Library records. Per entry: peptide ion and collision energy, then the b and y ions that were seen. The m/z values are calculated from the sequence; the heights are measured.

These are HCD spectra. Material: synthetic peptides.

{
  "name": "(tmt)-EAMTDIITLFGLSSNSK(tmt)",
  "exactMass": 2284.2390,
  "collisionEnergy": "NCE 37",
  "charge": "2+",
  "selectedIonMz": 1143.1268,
  "peakList": [
  {"mz": 359.213, "intensity": 26, "ann": "b1"},
  {"mz": 376.276, "intensity": 15, "ann": "y1"},
  {"mz": 430.250, "intensity": 26, "ann": "b2"},
  {"mz": 463.308, "intensity": 14, "ann": "y2"},
  {"mz": 561.290, "intensity": 20, "ann": "b3"},
  {"mz": 577.351, "intensity": 10, "ann": "y3"},
  {"mz": 662.338, "intensity": 9, "ann": "b4"},
  {"mz": 664.383, "intensity": 13, "ann": "y4"},
  {"mz": 751.415, "intensity": 21, "ann": "y5"},
  {"mz": 777.365, "intensity": 100, "ann": "b5"},
  {"mz": 864.499, "intensity": 7, "ann": "y6"},
  {"mz": 890.449, "intensity": 38, "ann": "b6"},
  {"mz": 921.520, "intensity": 24, "ann": "y7"},
  {"mz": 1003.533, "intensity": 24, "ann": "b7"},
  {"mz": 1068.589, "intensity": 23, "ann": "y8"},
  {"mz": 1104.581, "intensity": 14, "ann": "b8"},
  {"mz": 1181.673, "intensity": 11, "ann": "y9"},
  {"mz": 1217.665, "intensity": 5, "ann": "b9"},
  {"mz": 1282.720, "intensity": 15, "ann": "y10"},
  {"mz": 1364.733, "intensity": 4, "ann": "b10"},
  {"mz": 1395.804, "intensity": 8, "ann": "y11"},
  {"mz": 1421.755, "intensity": 3, "ann": "b11"},
  {"mz": 1508.889, "intensity": 5, "ann": "y12"},
  {"mz": 1534.839, "intensity": 1, "ann": "b12"},
  {"mz": 1623.916, "intensity": 2, "ann": "y13"},
  {"mz": 1724.963, "intensity": 2, "ann": "y14"}
]
}

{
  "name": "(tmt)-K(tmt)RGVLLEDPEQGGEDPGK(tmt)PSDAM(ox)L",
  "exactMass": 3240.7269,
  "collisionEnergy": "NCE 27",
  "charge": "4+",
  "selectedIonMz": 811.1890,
  "peakList": [
  {"mz": 132.102, "intensity": 1, "ann": "y1"},
  {"mz": 279.137, "intensity": 11, "ann": "y2"},
  {"mz": 350.174, "intensity": 4, "ann": "y3"},
  {"mz": 457.290, "intensity": 6, "ann": "b8+++"},
  {"mz": 465.201, "intensity": 1, "ann": "y4"},
  {"mz": 489.641, "intensity": 2, "ann": "b9+++"},
  {"mz": 532.656, "intensity": 4, "ann": "b10+++"},
  {"mz": 563.397, "intensity": 1, "ann": "b6++"},
  {"mz": 575.342, "intensity": 8, "ann": "b11+++"},
  {"mz": 580.813, "intensity": 54, "ann": "y9++"},
  {"mz": 594.349, "intensity": 7, "ann": "b12+++"},
  {"mz": 613.356, "intensity": 7, "ann": "b13+++"},
  {"mz": 627.919, "intensity": 5, "ann": "b7++"},
  {"mz": 638.326, "intensity": 11, "ann": "y10++"},
  {"mz": 649.286, "intensity": 46, "ann": "y6"},
  {"mz": 656.370, "intensity": 12, "ann": "b14+++"},
  {"mz": 685.432, "intensity": 84, "ann": "b8++"},
  {"mz": 694.713, "intensity": 40, "ann": "b15+++"},
  {"mz": 702.848, "intensity": 1, "ann": "y11++"},
  {"mz": 759.869, "intensity": 2, "ann": "y13++"},
  {"mz": 798.480, "intensity": 24, "ann": "b10++"},
  {"mz": 823.898, "intensity": 1, "ann": "y14++"},
  {"mz": 862.509, "intensity": 20, "ann": "b11++"},
  {"mz": 865.157, "intensity": 100, "ann": "b18+++"},
  {"mz": 891.020, "intensity": 9, "ann": "b12++"},
  {"mz": 919.530, "intensity": 7, "ann": "b13++"},
  {"mz": 926.518, "intensity": 4, "ann": "b20+++"},
  {"mz": 964.861, "intensity": 8, "ann": "b21+++"},
  {"mz": 984.052, "intensity": 14, "ann": "b14++"},
  {"mz": 988.540, "intensity": 8, "ann": "b22+++"},
  {"mz": 1006.544, "intensity": 2, "ann": "y7"},
  {"mz": 1037.551, "intensity": 3, "ann": "b23+++"},
  {"mz": 1041.565, "intensity": 48, "ann": "b15++"},
  {"mz": 1063.566, "intensity": 2, "ann": "y8"},
  {"mz": 1160.618, "intensity": 15, "ann": "y9"},
  {"mz": 1275.645, "intensity": 3, "ann": "y10"},
  {"mz": 1369.857, "intensity": 4, "ann": "b8"}
]
}

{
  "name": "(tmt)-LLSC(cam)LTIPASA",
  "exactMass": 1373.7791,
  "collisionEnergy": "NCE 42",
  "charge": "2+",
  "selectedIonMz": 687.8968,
  "peakList": [
  {"mz": 177.087, "intensity": 29, "ann": "y2"},
  {"mz": 248.124, "intensity": 12, "ann": "y3"},
  {"mz": 343.254, "intensity": 68, "ann": "b1"},
  {"mz": 345.177, "intensity": 54, "ann": "y4"},
  {"mz": 456.338, "intensity": 64, "ann": "b2"},
  {"mz": 458.261, "intensity": 2, "ann": "y5"},
  {"mz": 543.370, "intensity": 45, "ann": "b3"},
  {"mz": 703.401, "intensity": 100, "ann": "b4"},
  {"mz": 816.485, "intensity": 59, "ann": "b5"},
  {"mz": 917.533, "intensity": 53, "ann": "b6"},
  {"mz": 1030.617, "intensity": 3, "ann": "b7"}
]
}

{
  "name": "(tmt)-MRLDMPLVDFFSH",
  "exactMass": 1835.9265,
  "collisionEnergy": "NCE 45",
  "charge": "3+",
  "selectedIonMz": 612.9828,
  "peakList": [
  {"mz": 156.077, "intensity": 100, "ann": "y1"},
  {"mz": 243.109, "intensity": 29, "ann": "y2"},
  {"mz": 259.160, "intensity": 12, "ann": "b2++"},
  {"mz": 315.702, "intensity": 2, "ann": "b3++"},
  {"mz": 361.211, "intensity": 4, "ann": "b1"},
  {"mz": 373.215, "intensity": 97, "ann": "b4++"},
  {"mz": 390.177, "intensity": 3, "ann": "y3"},
  {"mz": 438.735, "intensity": 17, "ann": "b5++"},
  {"mz": 487.262, "intensity": 36, "ann": "b6++"},
  {"mz": 517.312, "intensity": 3, "ann": "b2"},
  {"mz": 537.246, "intensity": 1, "ann": "y4"},
  {"mz": 543.804, "intensity": 28, "ann": "b7++"},
  {"mz": 593.338, "intensity": 8, "ann": "b8++"},
  {"mz": 630.396, "intensity": 2, "ann": "b3"},
  {"mz": 650.851, "intensity": 49, "ann": "b9++"},
  {"mz": 745.423, "intensity": 23, "ann": "b4"},
  {"mz": 876.463, "intensity": 7, "ann": "b5"},
  {"mz": 1086.600, "intensity": 6, "ann": "b7"},
  {"mz": 1300.695, "intensity": 9, "ann": "b9"}
]
}

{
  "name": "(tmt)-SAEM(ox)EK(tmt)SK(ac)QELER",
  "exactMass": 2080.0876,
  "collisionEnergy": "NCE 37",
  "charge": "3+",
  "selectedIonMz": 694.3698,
  "peakList": [
  {"mz": 175.119, "intensity": 61, "ann": "y1"},
  {"mz": 304.162, "intensity": 5, "ann": "y2"},
  {"mz": 317.202, "intensity": 13, "ann": "b1"},
  {"mz": 388.239, "intensity": 12, "ann": "b2"},
  {"mz": 417.246, "intensity": 19, "ann": "y3"},
  {"mz": 517.282, "intensity": 18, "ann": "b3"},
  {"mz": 546.288, "intensity": 5, "ann": "y4"},
  {"mz": 575.813, "intensity": 8, "ann": "b6++"},
  {"mz": 619.329, "intensity": 5, "ann": "b7++"},
  {"mz": 644.875, "intensity": 20, "ann": "y8++"},
  {"mz": 704.381, "intensity": 7, "ann": "b8++"},
  {"mz": 709.396, "intensity": 9, "ann": "y9++"},
  {"mz": 768.411, "intensity": 5, "ann": "b9++"},
  {"mz": 832.932, "intensity": 11, "ann": "b10++"},
  {"mz": 844.452, "intensity": 7, "ann": "y6"},
  {"mz": 889.474, "intensity": 7, "ann": "b11++"},
  {"mz": 931.484, "intensity": 100, "ann": "y7"},
  {"mz": 953.995, "intensity": 7, "ann": "b12++"}
]
}

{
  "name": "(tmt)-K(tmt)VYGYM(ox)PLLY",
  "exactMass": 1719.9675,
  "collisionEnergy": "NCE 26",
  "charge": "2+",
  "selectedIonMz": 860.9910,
  "peakList": [
  {"mz": 295.165, "intensity": 3, "ann": "y2"},
  {"mz": 505.302, "intensity": 14, "ann": "y4"},
  {"mz": 535.326, "intensity": 3, "ann": "b5++"},
  {"mz": 587.428, "intensity": 2, "ann": "b1"},
  {"mz": 608.844, "intensity": 36, "ann": "b6++"},
  {"mz": 652.337, "intensity": 1, "ann": "y5"},
  {"mz": 657.370, "intensity": 4, "ann": "b7++"},
  {"mz": 686.497, "intensity": 2, "ann": "b2"},
  {"mz": 713.912, "intensity": 100, "ann": "b8++"},
  {"mz": 770.454, "intensity": 86, "ann": "b9++"},
  {"mz": 849.560, "intensity": 3, "ann": "b3"},
  {"mz": 906.581, "intensity": 2, "ann": "b4"},
  {"mz": 1069.645, "intensity": 8, "ann": "b5"},
  {"mz": 1216.680, "intensity": 25, "ann": "b6"},
  {"mz": 1426.817, "intensity": 1, "ann": "b8"}
]
}

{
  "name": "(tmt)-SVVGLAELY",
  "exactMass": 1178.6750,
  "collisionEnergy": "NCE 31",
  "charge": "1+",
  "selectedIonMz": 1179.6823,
  "peakList": [
  {"mz": 295.165, "intensity": 2, "ann": "y2"},
  {"mz": 317.202, "intensity": 27, "ann": "b1"},
  {"mz": 416.271, "intensity": 73, "ann": "b2"},
  {"mz": 515.339, "intensity": 78, "ann": "b3"},
  {"mz": 572.361, "intensity": 89, "ann": "b4"},
  {"mz": 685.445, "intensity": 90, "ann": "b5"},
  {"mz": 756.482, "intensity": 71, "ann": "b6"},
  {"mz": 764.419, "intensity": 1, "ann": "y7"},
  {"mz": 885.524, "intensity": 100, "ann": "b7"},
  {"mz": 998.608, "intensity": 37, "ann": "b8"}
]
}

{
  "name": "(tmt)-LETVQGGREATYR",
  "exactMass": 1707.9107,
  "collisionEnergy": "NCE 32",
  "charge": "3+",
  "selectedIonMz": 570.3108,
  "peakList": [
  {"mz": 175.119, "intensity": 100, "ann": "y1"},
  {"mz": 338.182, "intensity": 11, "ann": "y2"},
  {"mz": 343.254, "intensity": 19, "ann": "b1"},
  {"mz": 398.209, "intensity": 3, "ann": "y6++"},
  {"mz": 426.720, "intensity": 5, "ann": "y7++"},
  {"mz": 439.230, "intensity": 14, "ann": "y3"},
  {"mz": 455.230, "intensity": 11, "ann": "y8++"},
  {"mz": 472.297, "intensity": 38, "ann": "b2"},
  {"mz": 510.267, "intensity": 39, "ann": "y4"},
  {"mz": 519.260, "intensity": 6, "ann": "y9++"},
  {"mz": 535.811, "intensity": 34, "ann": "b8++"},
  {"mz": 568.794, "intensity": 8, "ann": "y10++"},
  {"mz": 573.345, "intensity": 94, "ann": "b3"},
  {"mz": 600.333, "intensity": 27, "ann": "b9++"},
  {"mz": 619.318, "intensity": 52, "ann": "y11++"},
  {"mz": 635.851, "intensity": 19, "ann": "b10++"},
  {"mz": 639.310, "intensity": 39, "ann": "y5"},
  {"mz": 672.413, "intensity": 78, "ann": "b4"},
  {"mz": 683.839, "intensity": 52, "ann": "y12++"},
  {"mz": 686.375, "intensity": 80, "ann": "b11++"},
  {"mz": 767.907, "intensity": 97, "ann": "b12++"},
  {"mz": 800.472, "intensity": 16, "ann": "b5"},
  {"mz": 857.493, "intensity": 5, "ann": "b6"},
  {"mz": 909.454, "intensity": 2, "ann": "y8"},
  {"mz": 914.514, "intensity": 3, "ann": "b7"},
  {"mz": 1371.743, "intensity": 2, "ann": "b11"}
]
}

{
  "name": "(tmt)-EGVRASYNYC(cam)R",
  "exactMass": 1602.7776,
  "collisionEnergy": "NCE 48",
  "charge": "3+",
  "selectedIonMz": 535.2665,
  "peakList": [
  {"mz": 175.119, "intensity": 100, "ann": "y1"},
  {"mz": 335.150, "intensity": 24, "ann": "y2"},
  {"mz": 336.206, "intensity": 25, "ann": "b4++"},
  {"mz": 359.213, "intensity": 44, "ann": "b1"},
  {"mz": 371.724, "intensity": 6, "ann": "b5++"},
  {"mz": 415.240, "intensity": 26, "ann": "b6++"},
  {"mz": 416.234, "intensity": 95, "ann": "b2"},
  {"mz": 496.772, "intensity": 18, "ann": "b7++"},
  {"mz": 498.213, "intensity": 20, "ann": "y3"},
  {"mz": 515.303, "intensity": 43, "ann": "b3"},
  {"mz": 553.793, "intensity": 50, "ann": "b8++"},
  {"mz": 612.256, "intensity": 29, "ann": "y4"},
  {"mz": 635.325, "intensity": 3, "ann": "b9++"},
  {"mz": 715.340, "intensity": 2, "ann": "b10++"},
  {"mz": 775.319, "intensity": 14, "ann": "y5"},
  {"mz": 829.473, "intensity": 1, "ann": "b6"},
  {"mz": 862.351, "intensity": 20, "ann": "y6"},
  {"mz": 933.388, "intensity": 20, "ann": "y7"},
  {"mz": 1106.579, "intensity": 3, "ann": "b8"},
  {"mz": 1245.579, "intensity": 1, "ann": "y10"}
]
}

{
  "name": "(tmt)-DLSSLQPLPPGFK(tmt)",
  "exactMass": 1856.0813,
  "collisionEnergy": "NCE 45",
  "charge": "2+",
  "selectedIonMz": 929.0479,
  "peakList": [
  {"mz": 345.197, "intensity": 100, "ann": "b1"},
  {"mz": 376.276, "intensity": 34, "ann": "y1"},
  {"mz": 458.281, "intensity": 33, "ann": "b2"},
  {"mz": 523.344, "intensity": 12, "ann": "y2"},
  {"mz": 545.313, "intensity": 52, "ann": "b3"},
  {"mz": 580.366, "intensity": 24, "ann": "y3"},
  {"mz": 632.345, "intensity": 75, "ann": "b4"},
  {"mz": 677.418, "intensity": 67, "ann": "y4"},
  {"mz": 745.429, "intensity": 28, "ann": "b5"},
  {"mz": 774.471, "intensity": 59, "ann": "y5"},
  {"mz": 873.488, "intensity": 31, "ann": "b6"},
  {"mz": 887.555, "intensity": 2, "ann": "y6"},
  {"mz": 970.541, "intensity": 2, "ann": "b7"},
  {"mz": 984.608, "intensity": 1, "ann": "y7"},
  {"mz": 1083.625, "intensity": 1, "ann": "b8"}
]
}

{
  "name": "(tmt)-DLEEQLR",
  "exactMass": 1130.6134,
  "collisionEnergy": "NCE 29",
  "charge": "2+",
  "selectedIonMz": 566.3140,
  "peakList": [
  {"mz": 175.119, "intensity": 93, "ann": "y1"},
  {"mz": 288.203, "intensity": 10, "ann": "y2"},
  {"mz": 345.197, "intensity": 57, "ann": "b1"},
  {"mz": 416.262, "intensity": 66, "ann": "y3"},
  {"mz": 458.281, "intensity": 25, "ann": "b2"},
  {"mz": 545.304, "intensity": 81, "ann": "y4"},
  {"mz": 587.324, "intensity": 96, "ann": "b3"},
  {"mz": 674.347, "intensity": 12, "ann": "y5"},
  {"mz": 716.366, "intensity": 84, "ann": "b4"},
  {"mz": 787.431, "intensity": 51, "ann": "y6"},
  {"mz": 844.425, "intensity": 100, "ann": "b5"},
  {"mz": 957.509, "intensity": 54, "ann": "b6"}
]
}

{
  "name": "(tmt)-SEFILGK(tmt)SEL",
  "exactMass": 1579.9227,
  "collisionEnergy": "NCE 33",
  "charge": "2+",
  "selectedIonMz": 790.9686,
  "peakList": [
  {"mz": 317.202, "intensity": 24, "ann": "b1"},
  {"mz": 446.245, "intensity": 57, "ann": "b2"},
  {"mz": 593.313, "intensity": 54, "ann": "b3"},
  {"mz": 617.384, "intensity": 64, "ann": "b7++"},
  {"mz": 660.900, "intensity": 29, "ann": "b8++"},
  {"mz": 705.434, "intensity": 13, "ann": "y4"},
  {"mz": 706.397, "intensity": 58, "ann": "b4"},
  {"mz": 725.421, "intensity": 100, "ann": "b9++"},
  {"mz": 762.456, "intensity": 73, "ann": "y5"},
  {"mz": 819.481, "intensity": 48, "ann": "b5"},
  {"mz": 875.540, "intensity": 61, "ann": "y6"},
  {"mz": 988.624, "intensity": 22, "ann": "y7"},
  {"mz": 1135.692, "intensity": 29, "ann": "y8"},
  {"mz": 1264.735, "intensity": 11, "ann": "y9"}
]
}

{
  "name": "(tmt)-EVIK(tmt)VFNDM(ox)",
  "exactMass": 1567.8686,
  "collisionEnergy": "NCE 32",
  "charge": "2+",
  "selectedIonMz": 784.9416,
  "peakList": [
  {"mz": 166.053, "intensity": 1, "ann": "y1"},
  {"mz": 281.080, "intensity": 2, "ann": "y2"},
  {"mz": 359.213, "intensity": 16, "ann": "b1"},
  {"mz": 395.123, "intensity": 2, "ann": "y3"},
  {"mz": 458.281, "intensity": 12, "ann": "b2"},
  {"mz": 464.815, "intensity": 16, "ann": "b4++"},
  {"mz": 514.349, "intensity": 19, "ann": "b5++"},
  {"mz": 542.192, "intensity": 1, "ann": "y4"},
  {"mz": 571.365, "intensity": 10, "ann": "b3"},
  {"mz": 587.884, "intensity": 22, "ann": "b6++"},
  {"mz": 644.905, "intensity": 21, "ann": "b7++"},
  {"mz": 702.419, "intensity": 100, "ann": "b8++"},
  {"mz": 928.623, "intensity": 5, "ann": "b4"},
  {"mz": 998.518, "intensity": 3, "ann": "y6"},
  {"mz": 1027.692, "intensity": 3, "ann": "b5"},
  {"mz": 1111.602, "intensity": 3, "ann": "y7"},
  {"mz": 1210.670, "intensity": 2, "ann": "y8"}
]
}